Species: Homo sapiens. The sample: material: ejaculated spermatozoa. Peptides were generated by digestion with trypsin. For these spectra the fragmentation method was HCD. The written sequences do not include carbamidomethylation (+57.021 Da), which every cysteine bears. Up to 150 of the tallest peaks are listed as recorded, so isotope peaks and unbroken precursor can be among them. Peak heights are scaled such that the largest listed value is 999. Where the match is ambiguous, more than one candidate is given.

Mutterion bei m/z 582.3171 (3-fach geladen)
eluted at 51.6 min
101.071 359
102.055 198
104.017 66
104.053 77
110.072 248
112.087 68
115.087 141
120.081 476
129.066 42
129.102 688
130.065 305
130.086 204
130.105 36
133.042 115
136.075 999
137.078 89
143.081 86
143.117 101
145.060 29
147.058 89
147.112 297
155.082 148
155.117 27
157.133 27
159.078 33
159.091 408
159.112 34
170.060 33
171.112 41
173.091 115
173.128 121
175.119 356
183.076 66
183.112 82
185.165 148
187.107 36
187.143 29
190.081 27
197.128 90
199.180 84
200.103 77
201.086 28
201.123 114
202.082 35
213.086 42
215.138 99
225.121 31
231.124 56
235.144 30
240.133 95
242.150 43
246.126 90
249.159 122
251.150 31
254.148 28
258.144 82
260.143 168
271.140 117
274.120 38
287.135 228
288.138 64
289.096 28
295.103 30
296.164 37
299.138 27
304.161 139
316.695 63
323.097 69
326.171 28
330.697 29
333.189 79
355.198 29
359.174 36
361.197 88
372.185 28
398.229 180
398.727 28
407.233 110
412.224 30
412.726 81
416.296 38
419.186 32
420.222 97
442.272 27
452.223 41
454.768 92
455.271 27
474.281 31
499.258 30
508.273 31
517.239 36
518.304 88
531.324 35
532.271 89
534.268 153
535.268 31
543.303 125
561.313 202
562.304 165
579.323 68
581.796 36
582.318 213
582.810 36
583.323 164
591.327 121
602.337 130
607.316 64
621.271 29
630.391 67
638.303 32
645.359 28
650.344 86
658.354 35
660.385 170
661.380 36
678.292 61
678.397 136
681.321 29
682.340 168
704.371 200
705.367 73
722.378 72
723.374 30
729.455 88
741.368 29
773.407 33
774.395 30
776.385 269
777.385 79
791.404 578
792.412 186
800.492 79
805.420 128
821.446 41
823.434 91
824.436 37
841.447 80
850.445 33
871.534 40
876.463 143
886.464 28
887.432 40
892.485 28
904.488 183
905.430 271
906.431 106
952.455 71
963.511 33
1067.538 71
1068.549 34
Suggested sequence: EALKHVYLSGINSWK
Confidence: confident, 99%
Modified residues: none; Molecular formula: C81H125N21O22; Theoretical neutral mass: 1743.9308 Da; Mass error: -0.8 ppm; Share of listed intensity explained: 42%; Backbone bonds with an ion: 11 of 14; Protein match: Carnitine O-palmitoyltransferase 1, muscle isoform (CPT1B, Q92523); Protein's organism: Homo sapiens; Measured neutral mass: 1743.929 Da
Fragment assignments:
147.112: y1
333.189: y2
420.222: y3
534.268: y4
704.371: y6
791.404: y7
904.488: y8
1067.538: y9
201.086: b2
442.272: b4
579.323: b5
678.397: b6
841.447: b7
129.102: y1-H2O
130.086: y1-NH3
517.239: y4-NH3
886.464: y8-H2O
183.076: b2-H2O
296.164: b3-H2O
561.313: b5-H2O
562.304: b5-NH3
660.385: b6-H2O
330.697: b6-H2O++
823.434: b7-H2O
412.224: b7-H2O++
102.055: a1
173.091: a2
582.318: prec+++
240.133: LSG-H2O internal
258.144: LSG internal
372.185: SGIN internal
110.072: immonium H
136.075: immonium Y
159.091: immonium W
130.105: y1-H2O 13C
137.078: immonium Y 13C
535.268: y4 13C
792.412: y7 13C
824.436: b7-H2O 13C
1068.549: y9 13C